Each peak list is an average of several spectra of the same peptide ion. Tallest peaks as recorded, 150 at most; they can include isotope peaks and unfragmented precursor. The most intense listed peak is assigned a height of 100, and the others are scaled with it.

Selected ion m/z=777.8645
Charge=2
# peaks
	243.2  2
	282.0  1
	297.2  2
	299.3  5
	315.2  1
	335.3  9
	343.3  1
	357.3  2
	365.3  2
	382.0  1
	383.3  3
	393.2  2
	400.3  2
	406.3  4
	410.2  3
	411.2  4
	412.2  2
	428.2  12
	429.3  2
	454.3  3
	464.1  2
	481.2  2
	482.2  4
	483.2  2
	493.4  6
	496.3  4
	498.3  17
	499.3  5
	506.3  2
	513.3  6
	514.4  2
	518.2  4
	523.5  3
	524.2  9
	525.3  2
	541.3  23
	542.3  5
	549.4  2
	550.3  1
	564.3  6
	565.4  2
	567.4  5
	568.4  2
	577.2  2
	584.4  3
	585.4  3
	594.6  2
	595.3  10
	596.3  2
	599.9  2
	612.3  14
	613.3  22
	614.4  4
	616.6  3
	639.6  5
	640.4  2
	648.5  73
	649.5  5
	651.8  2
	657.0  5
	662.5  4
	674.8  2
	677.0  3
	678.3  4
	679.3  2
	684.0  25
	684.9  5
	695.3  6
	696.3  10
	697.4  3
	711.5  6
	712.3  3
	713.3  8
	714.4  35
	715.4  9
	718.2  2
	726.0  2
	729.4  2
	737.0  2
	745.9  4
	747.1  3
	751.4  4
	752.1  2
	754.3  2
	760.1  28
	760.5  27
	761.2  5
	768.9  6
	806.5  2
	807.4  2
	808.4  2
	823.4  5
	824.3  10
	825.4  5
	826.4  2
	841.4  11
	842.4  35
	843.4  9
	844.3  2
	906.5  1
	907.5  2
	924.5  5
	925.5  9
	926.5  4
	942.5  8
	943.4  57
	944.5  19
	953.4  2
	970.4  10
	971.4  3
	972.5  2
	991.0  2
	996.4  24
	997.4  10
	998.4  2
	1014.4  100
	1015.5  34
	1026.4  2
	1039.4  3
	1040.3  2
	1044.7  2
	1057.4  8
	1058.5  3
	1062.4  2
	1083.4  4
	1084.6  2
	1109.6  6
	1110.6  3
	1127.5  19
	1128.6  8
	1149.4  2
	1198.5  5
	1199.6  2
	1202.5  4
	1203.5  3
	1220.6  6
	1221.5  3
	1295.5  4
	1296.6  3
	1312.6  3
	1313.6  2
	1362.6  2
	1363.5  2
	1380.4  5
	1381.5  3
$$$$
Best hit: LENAIATQTDYC[Carbamidomethyl]R
Assignment confidence: almost certain
Modified residues: carbamidomethylation on C12 | Theoretical neutral mass: 1553.7144 Da | Matched intensity: 59% | Backbone bonds with an ion: 10 of 12 | Organism: Gallus gallus | Residues whose order the peaks leave open: L1-E2, C12-R13
Fragment assignments:
* 335.3 = y2
* 400.3 = a4
* 410.2 = b4-H2O
* 411.2 = b4-NH3
* 428.2 = b4
* 429.3 = b4 M+1
* 481.2 = y3-NH3
* 498.3 = y3
* 499.3 = y3 M+1
* 513.3 = a5
* 524.2 = b5-NH3
* 525.3 = b5-NH3 M+1
* 541.3 = b5
* 542.3 = b5 M+1
* 595.3 = b6-NH3
* 612.3 = b6
* 613.3 = y4
* 614.4 = y4 M+1
* 695.3 = b7-H2O
* 696.3 = y5-H2O or b7-NH3
* 713.3 = b7
* 714.4 = y5
* 715.4 = y5 M+1
* 823.4 = b8-H2O
* 824.3 = y6-H2O
* 841.4 = b8
* 842.4 = y6
* 843.4 = y6 M+1
* 924.5 = b9-H2O
* 925.5 = b9-NH3
* 926.5 = b9-NH3 M+1
* 942.5 = b9
* 943.4 = y7
* 944.5 = y7 M+1
* 996.4 = y8-H2O
* 1014.4 = y8
* 1015.5 = y8 M+1
* 1109.6 = y9-H2O
* 1110.6 = y9-H2O M+1
* 1127.5 = y9
* 1128.6 = y9 M+1
* 1198.5 = y10
* 1199.6 = y10 M+1
* 1202.5 = b11-H2O
* 1220.6 = b11
* 1221.5 = b11 M+1
* 1312.6 = y11
* 1313.6 = y11 M+1
* 1362.6 = b12-H2O

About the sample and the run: The biological source of the sample is Gallus gallus. The technique used to fragment the peptides was CID. Fragments were measured at unit resolution, so match them within 0.5 m/z.